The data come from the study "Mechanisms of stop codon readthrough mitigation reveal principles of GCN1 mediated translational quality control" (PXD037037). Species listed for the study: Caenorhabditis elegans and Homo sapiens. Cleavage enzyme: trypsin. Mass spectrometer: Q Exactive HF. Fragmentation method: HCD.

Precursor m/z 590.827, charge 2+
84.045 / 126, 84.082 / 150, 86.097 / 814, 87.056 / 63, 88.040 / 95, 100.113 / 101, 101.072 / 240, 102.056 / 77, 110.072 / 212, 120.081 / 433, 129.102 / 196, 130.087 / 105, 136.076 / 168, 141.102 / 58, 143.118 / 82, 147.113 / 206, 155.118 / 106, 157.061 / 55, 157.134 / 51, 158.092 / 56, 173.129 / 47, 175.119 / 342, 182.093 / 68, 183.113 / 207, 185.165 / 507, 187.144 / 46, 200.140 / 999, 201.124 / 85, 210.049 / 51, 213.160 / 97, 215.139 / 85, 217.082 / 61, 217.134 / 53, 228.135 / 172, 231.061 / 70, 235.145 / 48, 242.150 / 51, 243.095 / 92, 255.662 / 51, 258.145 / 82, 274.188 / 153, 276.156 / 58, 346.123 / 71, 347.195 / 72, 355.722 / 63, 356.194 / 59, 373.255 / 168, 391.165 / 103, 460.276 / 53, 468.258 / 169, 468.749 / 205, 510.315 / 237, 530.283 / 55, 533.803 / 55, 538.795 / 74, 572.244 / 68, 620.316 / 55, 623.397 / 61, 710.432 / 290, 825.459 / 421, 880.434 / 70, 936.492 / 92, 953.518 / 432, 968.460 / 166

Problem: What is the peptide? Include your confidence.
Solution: NLQDSLHVVR (0.99)

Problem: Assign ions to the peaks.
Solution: 84.045: immonium Q-NH3; 86.097: immonium L/I; 87.056: a1; 88.040: immonium D; 101.072: immonium Q; 110.072: immonium H; 158.092: y1-NH3; 173.129: int. SL-CO; 175.119: y1; 183.113: int. SL-H2O; 200.140: a2; 201.124: int. SL; 228.135: b2; 242.150: int. LQ; 274.188: y2; 355.722: y6++; 356.194: b3; 373.255: y3; 468.258: y8-H2O++; 468.749: y8-NH3++; 510.315: y4; 533.803: y9++; 623.397: y5; 710.432: y6; 825.459: y7; 936.492: y8-NH3; 953.518: y8

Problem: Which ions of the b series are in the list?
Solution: b2 and b3.